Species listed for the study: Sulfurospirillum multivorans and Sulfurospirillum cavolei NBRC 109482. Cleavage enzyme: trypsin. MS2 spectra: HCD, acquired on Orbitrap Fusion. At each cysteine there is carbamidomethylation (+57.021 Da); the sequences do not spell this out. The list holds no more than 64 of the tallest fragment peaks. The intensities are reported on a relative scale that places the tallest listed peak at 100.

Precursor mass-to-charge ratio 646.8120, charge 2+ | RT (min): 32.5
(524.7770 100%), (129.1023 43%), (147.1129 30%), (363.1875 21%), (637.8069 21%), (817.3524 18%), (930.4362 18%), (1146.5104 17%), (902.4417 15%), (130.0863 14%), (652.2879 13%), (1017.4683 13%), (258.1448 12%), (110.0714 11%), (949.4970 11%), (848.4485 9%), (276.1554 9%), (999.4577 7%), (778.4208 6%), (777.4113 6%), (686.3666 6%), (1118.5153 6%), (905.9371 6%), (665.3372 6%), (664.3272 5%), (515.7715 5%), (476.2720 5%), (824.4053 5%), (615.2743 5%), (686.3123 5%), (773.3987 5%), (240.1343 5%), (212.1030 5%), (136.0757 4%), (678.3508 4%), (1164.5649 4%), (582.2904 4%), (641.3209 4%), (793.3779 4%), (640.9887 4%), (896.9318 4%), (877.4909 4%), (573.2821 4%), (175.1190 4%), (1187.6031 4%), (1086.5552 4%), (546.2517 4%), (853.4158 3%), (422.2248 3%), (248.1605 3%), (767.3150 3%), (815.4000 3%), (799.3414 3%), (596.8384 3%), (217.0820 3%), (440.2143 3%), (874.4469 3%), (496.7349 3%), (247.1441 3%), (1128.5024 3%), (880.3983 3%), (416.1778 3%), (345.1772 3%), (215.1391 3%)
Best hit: EDVRDAMLSEK
ID confidence: 99%
Mods: none
Backbone bonds with an ion: 9 of 10
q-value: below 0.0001
Observed mass: 1291.609 Da
Order taken from the database: V3-R4
Peak identities: 129.10 y1-H2O+ | 130.09 y1-NH3+ | 147.11 y1+ | 217.08 a2+ | 258.14 y2-H2O+ | 276.16 y2+ | 345.18 y3-H2O+ | 363.19 y3+ | 476.27 y4+ | 515.77 y9-H2O++ | 524.78 y9++ | 573.28 y10-H2O++ | 582.29 y10++ | 615.27 b5+ | 637.81 precursor-H2O++ | 678.35 y6+ | 686.31 b6+ | 793.38 y7+ | 799.34 b7-H2O+ | 817.35 b7+ | 902.44 a8+ | 930.44 b8+ | 999.46 b9-H2O+ | 1017.47 b9+ | 1118.52 a10+ | 1128.50 b10-H2O+ | 1146.51 b10+
Probable second peptide in the scan: KGDDVITQNFR (2+), giving 175.12 y1+ | 416.18 b4+ | 665.34 y5+ | 778.42 y6+ | 877.49 y7+ | 1164.56 y10+